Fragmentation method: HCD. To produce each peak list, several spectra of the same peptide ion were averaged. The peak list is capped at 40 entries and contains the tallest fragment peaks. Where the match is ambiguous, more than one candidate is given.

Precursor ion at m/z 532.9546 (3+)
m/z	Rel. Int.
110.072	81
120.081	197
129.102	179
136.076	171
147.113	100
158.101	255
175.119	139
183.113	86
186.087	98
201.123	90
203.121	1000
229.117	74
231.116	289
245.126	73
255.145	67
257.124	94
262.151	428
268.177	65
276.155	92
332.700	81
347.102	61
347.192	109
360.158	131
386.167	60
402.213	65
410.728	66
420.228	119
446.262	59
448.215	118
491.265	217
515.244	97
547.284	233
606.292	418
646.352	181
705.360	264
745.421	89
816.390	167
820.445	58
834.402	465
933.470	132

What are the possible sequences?
1. KRPF(diox)YQVVVADSR	confident

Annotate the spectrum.
120.081  imm F
136.076  imm Y
175.119  y1
245.126  y2-NH3
262.151  y2
268.177  b2-NH3
448.215  y4
547.284  y5
646.352  y6
745.421  y7

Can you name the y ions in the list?
y1, y2, y4, y5, y6 and y7.

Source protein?
Small ribosomal subunit protein bS16 (rpsP, P0A7T3), residues 13 to 25.

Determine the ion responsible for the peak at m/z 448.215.
The ion y4 gives the peak at m/z 448.215; it corresponds to the last 4 residues (ADSR), charge 1+.